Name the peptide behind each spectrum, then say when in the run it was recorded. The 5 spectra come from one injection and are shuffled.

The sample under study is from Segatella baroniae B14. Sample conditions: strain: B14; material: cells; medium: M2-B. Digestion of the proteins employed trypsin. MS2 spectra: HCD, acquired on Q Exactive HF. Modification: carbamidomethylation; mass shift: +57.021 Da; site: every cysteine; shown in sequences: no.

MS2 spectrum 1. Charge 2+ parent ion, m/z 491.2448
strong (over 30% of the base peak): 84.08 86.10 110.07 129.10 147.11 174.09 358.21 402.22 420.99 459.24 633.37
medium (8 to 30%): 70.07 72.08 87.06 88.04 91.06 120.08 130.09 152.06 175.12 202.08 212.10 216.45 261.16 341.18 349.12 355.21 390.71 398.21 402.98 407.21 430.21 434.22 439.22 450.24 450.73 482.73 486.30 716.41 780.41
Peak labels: 70.07 (immonium P), 84.08 (immonium K-17), 87.06 (a1), 120.08 (immonium F), 129.10 (y1-18), 130.09 (y1-17), 147.11 (y1), 174.09 (a2), 202.08 (b2), 212.10 (internal-PN), 261.16 (y2), 341.18 (y3-17), 349.12 (b3), 358.21 (y3), 390.71 (y6^2), 402.22 (y7-64^2), 434.22 (y7^2), 459.24 (precursor-64^2), 482.73 (precursor-17^2), 486.30 (y4), 633.37 (y5), 716.41 (y6-64), 780.41 (y6)
Peptide candidates: {"NSM[Oxidation]FKPNK": 0.99}
Elution time: 26.6 minutes

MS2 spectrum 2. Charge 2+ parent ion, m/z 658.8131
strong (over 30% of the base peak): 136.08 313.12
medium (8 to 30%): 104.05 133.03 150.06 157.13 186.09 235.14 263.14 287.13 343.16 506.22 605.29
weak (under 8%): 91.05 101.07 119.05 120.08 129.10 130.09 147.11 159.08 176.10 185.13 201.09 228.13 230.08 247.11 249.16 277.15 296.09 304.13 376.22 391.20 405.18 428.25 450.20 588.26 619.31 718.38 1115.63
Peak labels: 101.07 (immonium Q), 104.05 (immonium M), 136.08 (immonium Y), 150.06 (y1), 159.08 (internal-TG), 186.09 (internal-GQ), 228.13 (internal-LN), 230.08 (internal-ND), 235.14 (a2), 249.16 (internal-YL-28), 263.14 (b2), 277.15 (internal-YL), 287.13 (internal-TGQ), 313.12 (y2), 343.16 (internal-LND), 376.22 (b3), 391.20 (internal-YLN), 450.20 (internal-TGQY), 506.22 (internal-YLND), 588.26 (b5-17), 605.29 (b5), 718.38 (b6)
Peptide candidates: {"VYLNDITGQYM": 0.99}
Elution time: 70.7 minutes

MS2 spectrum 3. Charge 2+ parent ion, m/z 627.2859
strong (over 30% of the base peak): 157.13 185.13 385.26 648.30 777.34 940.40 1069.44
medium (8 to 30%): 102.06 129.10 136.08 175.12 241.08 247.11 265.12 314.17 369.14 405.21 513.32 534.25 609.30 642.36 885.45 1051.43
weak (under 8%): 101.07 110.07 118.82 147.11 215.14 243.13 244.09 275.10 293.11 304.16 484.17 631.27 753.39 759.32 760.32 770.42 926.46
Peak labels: 102.06 (immonium E), 136.08 (immonium Y), 157.13 (a2), 175.12 (y1), 185.13 (b2), 215.14 (internal-IE-28), 243.13 (internal-IE), 244.09 (internal-EN), 265.12 (internal-EY-28), 275.10 (internal-EY-18), 293.11 (internal-EY), 304.16 (y2), 314.17 (b3), 405.21 (y3), 534.25 (y4), 631.27 (y5-17), 648.30 (y5), 759.32 (y6-18), 760.32 (y6-17), 777.34 (y6), 940.40 (y7), 1051.43 (y8-18), 1069.44 (y8)
Peptide candidates: {"AIEYENETER": 0.99}
Elution time: 35.7 minutes

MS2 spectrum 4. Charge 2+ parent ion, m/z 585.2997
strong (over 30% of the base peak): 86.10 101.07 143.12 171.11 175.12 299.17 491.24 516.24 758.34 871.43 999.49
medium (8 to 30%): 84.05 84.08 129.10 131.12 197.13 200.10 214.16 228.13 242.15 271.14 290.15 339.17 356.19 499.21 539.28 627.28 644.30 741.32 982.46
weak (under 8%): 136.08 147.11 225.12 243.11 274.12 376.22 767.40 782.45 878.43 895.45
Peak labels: 84.05 (immonium E-18), 86.10 (immonium L/I), 101.07 (immonium Q), 143.12 (a2), 171.11 (b2), 175.12 (y1), 214.16 (internal-QL-28), 228.13 (internal-VQ), 242.15 (internal-QL), 243.11 (internal-NQ), 290.15 (y2), 299.17 (b3), 356.19 (internal-QLN), 491.24 (y8-18^2), 499.21 (y4-17), 516.24 (y4), 627.28 (y5-17), 644.30 (y5), 741.32 (y6-17), 758.34 (y6), 871.43 (y7), 982.46 (y8-17), 999.49 (y8)
Peptide candidates: {"AVQLNQPEDR": 0.99}
Elution time: 34.7 minutes

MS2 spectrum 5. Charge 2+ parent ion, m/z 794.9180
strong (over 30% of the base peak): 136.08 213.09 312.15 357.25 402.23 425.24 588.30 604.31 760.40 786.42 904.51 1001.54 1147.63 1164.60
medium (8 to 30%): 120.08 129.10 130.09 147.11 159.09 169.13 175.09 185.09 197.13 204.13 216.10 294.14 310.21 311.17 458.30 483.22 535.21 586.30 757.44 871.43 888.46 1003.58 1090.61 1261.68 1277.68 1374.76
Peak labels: 129.10 (y1-18), 130.09 (y1-17), 136.08 (immonium Y), 147.11 (y1), 159.09 (immonium W), 169.13 (internal-PV-28), 185.09 (a2), 197.13 (internal-PV), 204.13 (y2), 213.09 (b2), 294.14 (b3-18), 310.21 (internal-PVL), 312.15 (b3), 402.23 (y4), 425.24 (b4), 586.30 (y5-18), 588.30 (b5), 604.31 (y5), 760.40 (y7), 871.43 (y8-17), 888.46 (y8), 1001.54 (y9), 1164.60 (y10), 1277.68 (y11)
Peptide candidates: {"DPVLYIQGVW[Oxidation]PTGK": 0.90}
Elution time: 73.1 minutes